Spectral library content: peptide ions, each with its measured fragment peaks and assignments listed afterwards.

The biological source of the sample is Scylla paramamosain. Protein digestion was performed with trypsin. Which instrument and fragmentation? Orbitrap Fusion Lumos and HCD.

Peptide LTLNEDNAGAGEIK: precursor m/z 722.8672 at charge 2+
101.071 0.115, 110.071 0.689, 115.086 0.130, 120.081 0.226, 127.087 0.346,
129.102 0.674 y(1)-H2O, 130.086 0.114 y(1)-NH3, 136.076 1.000, 142.122 0.236, 147.113 0.358 y(1),
152.107 0.124, 156.076 0.113, 158.092 0.141, 169.133 0.184, 171.112 0.113,
175.119 0.657, 178.304 0.687, 183.112 0.290, 187.071 0.190, 187.144 0.947 a(2),
197.128 0.476 b(2)-H2O, 201.123 0.286, 202.082 0.326, 211.108 0.186, 215.139 0.435 b(2),
226.082 0.115, 228.134 0.212, 233.092 0.136, 244.093 0.203, 249.159 0.451,
250.118 0.733, 258.108 0.152 AGE internal, 260.197 0.351 y(2), 274.187 0.314, 277.155 0.250,
278.113 0.299, 288.203 0.283, 297.155 0.443, 310.212 0.157 b(3)-H2O, 315.129 0.173 GAGE internal,
315.166 0.719, 320.124 0.188, 337.150 0.124, 359.119 0.126 NED internal, 365.145 0.529,
371.229 0.112 y(3)-H2O, 386.167 0.123, 391.197 0.250, 433.208 0.365, 446.260 0.404 y(4),
450.234 0.517, 478.228 0.291, 517.297 0.159 y(5), 546.291 0.168, 574.318 0.545 y(6),
595.367 0.118, 623.361 0.117, 645.355 0.286 y(7), 694.435 0.552, 759.399 0.276 y(8),
874.424 0.280 y(9), 1003.469 0.212 y(10), 1079.582 0.151, 1117.511 0.264 y(11)
Reliability: 99%